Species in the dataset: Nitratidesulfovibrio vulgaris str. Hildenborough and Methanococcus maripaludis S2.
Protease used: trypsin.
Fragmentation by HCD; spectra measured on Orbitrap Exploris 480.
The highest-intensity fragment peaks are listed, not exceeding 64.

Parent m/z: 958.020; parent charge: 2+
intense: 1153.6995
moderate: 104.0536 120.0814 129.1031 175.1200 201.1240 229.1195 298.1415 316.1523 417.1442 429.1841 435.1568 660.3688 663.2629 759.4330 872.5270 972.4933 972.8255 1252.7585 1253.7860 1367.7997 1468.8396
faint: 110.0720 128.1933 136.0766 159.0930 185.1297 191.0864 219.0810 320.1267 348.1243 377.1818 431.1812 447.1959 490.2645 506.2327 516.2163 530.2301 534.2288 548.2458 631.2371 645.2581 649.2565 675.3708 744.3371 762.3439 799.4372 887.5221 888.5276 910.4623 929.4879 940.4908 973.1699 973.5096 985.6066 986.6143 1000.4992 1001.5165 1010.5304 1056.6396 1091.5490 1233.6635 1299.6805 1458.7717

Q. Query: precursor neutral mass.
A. 1914.025 Da, where the mass equals 2 times (m/z − 1.00728).

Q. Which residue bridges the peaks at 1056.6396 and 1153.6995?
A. The gap is 97.0599, which matches proline (P), residue mass 97.0528.

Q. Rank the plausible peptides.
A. DISMTDVPALLVGLLSDR
Est. probability: 99%

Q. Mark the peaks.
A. Imm-M 104.0536 | y(1) 175.1200 | internal AL 185.1297 | internal SM-CO 191.0864 | a(2) 201.1240 | internal SM 219.0810 | b(2) 229.1195 | b(3)-H2O 298.1415 | b(3) 316.1523 | internal SMT 320.1267 | internal MTD 348.1243 | y(3) 377.1818 | b(4)-H2O 429.1841 | internal SMTD 435.1568 | b(4) 447.1959 | y(4) 490.2645 | b(5)-H2O 530.2301 | b(5) 548.2458 | b(6)-H2O 645.2581 | y(6) 660.3688 | b(6) 663.2629 | b(7)-H2O 744.3371 | y(7) 759.4330 | b(7) 762.3439 | y(8) 872.5270 | y(9) 985.6066 | y(9) M+1 986.6143 | y(10) 1056.6396 | y(11) 1153.6995 | y(12) 1252.7585 | y(13) 1367.7997 | y(14) 1468.8396